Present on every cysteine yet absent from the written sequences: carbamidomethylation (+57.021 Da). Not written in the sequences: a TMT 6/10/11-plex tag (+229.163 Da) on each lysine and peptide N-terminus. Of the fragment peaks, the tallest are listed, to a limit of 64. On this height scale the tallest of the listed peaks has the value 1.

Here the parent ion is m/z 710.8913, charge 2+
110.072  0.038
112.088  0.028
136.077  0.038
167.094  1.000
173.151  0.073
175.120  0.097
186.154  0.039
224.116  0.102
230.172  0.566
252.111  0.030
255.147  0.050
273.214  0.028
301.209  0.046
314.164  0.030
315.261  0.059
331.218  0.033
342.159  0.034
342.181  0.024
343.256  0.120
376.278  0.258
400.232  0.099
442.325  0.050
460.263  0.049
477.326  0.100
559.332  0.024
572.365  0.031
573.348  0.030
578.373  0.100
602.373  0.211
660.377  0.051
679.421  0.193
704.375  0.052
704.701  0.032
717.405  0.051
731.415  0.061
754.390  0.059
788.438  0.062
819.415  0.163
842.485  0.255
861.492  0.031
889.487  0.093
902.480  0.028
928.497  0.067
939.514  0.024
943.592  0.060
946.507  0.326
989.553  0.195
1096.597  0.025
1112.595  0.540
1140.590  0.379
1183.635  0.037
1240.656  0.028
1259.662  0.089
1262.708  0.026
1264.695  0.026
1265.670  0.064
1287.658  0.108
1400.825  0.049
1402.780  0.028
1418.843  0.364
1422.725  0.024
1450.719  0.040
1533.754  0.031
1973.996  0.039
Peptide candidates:
  TELMDPEK (confidence 90%)
Calculated mass: 1419.7685 Da
Share of listed intensity explained: 19%
Protein's organism: Cupriavidus necator
Order not fixed by the main ion series: P6-E7
Peak labels:
y1	376.278
y3	602.373
y4	717.405
b1	331.218
b2	460.263
b3	573.348
b5	819.415
intact tag	230.172

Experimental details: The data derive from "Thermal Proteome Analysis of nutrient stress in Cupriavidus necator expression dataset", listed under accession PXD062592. The sample material stems from Cupriavidus necator H16. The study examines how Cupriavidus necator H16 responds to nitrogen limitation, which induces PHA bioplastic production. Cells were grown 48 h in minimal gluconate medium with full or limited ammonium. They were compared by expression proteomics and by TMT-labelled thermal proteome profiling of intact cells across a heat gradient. Experimental condition: strain: H16; material: cells. The digesting enzyme was trypsin. MS used: Q Exactive. The peak lists were processed by MaxQuant, which moves fragments of known charge to their 1+ m/z.